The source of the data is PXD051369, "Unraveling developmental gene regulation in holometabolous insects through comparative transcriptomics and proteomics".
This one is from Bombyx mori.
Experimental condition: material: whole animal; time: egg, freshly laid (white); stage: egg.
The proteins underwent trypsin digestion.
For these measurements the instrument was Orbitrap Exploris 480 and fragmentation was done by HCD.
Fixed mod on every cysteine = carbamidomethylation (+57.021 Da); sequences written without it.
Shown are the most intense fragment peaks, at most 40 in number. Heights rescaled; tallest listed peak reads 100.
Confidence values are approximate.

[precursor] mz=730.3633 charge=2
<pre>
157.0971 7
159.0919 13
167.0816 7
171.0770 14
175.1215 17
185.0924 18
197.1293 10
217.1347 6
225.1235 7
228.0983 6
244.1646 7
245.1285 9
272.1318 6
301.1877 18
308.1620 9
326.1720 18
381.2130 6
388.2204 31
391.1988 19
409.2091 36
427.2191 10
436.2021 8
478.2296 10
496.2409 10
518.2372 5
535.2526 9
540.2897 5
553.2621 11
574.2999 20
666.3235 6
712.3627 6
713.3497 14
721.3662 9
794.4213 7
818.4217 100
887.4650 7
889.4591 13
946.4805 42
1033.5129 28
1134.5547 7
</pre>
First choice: (pyro)-QLTTSGAPFWSGPK, near certain
Modified residues: cyclisation to pyroglutamate on the N-terminus | Calculated monoisotopic mass: 1458.7143 Da | Precursor error: -1.6 ppm | Source protein: E1 ubiquitin-activating enzyme (A0A8R2AJ07) | Position in protein: 724-737 | Species: Bombyx mori
Matched peaks:
y2 244.1646
y3 301.1877
y4 388.2204
y5 574.2999
y6 721.3662
y7 818.4217
y8 889.4591
y9 946.4805
y10 1033.5129
y11 1134.5547
b2 225.1235
b3 326.1720
b4 427.2191
b3-H2O 308.1620
b4-H2O 409.2091
b5-H2O 496.2409
b6-H2O 553.2621
a2 197.1293
PF-CO internal 217.1347
PF internal 245.1285
PFWS internal 518.2372
immonium W 159.0919